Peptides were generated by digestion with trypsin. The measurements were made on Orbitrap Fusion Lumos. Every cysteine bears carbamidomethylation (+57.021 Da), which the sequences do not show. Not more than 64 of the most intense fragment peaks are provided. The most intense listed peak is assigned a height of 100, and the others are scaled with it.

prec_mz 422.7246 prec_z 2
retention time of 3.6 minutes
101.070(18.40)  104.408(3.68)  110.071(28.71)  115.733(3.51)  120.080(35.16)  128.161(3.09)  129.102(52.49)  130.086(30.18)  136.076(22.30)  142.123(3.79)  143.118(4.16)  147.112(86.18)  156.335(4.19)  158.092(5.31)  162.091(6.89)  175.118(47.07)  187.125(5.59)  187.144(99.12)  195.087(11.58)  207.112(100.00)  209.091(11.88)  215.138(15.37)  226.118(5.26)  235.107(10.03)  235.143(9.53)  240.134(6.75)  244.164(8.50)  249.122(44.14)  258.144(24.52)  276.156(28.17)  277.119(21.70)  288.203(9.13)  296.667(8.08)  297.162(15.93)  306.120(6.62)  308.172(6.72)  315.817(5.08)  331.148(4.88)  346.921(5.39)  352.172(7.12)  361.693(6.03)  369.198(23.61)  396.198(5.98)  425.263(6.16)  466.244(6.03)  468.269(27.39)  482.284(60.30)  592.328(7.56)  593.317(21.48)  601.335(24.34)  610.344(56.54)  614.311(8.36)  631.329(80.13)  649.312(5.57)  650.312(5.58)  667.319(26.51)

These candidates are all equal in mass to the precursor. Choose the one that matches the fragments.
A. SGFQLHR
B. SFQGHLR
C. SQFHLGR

Candidate B: SFQGHLR. Matched b and y ions per candidate: 2 for A, 6 for B and 2 for C.

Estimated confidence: 0.98
Explained peaks: 207.11: a2+; 482.28: y4+; 610.34: y5+; 175.12: y1+; 120.08: F immonium; 110.07: H immonium; 593.32: y5-NH3+; 101.07: Q immonium; 297.16: y5-NH3++; 235.11: b2+; 288.20: y2+; 308.17: GHL internal; 425.26: y3+; 158.09: y1-NH3+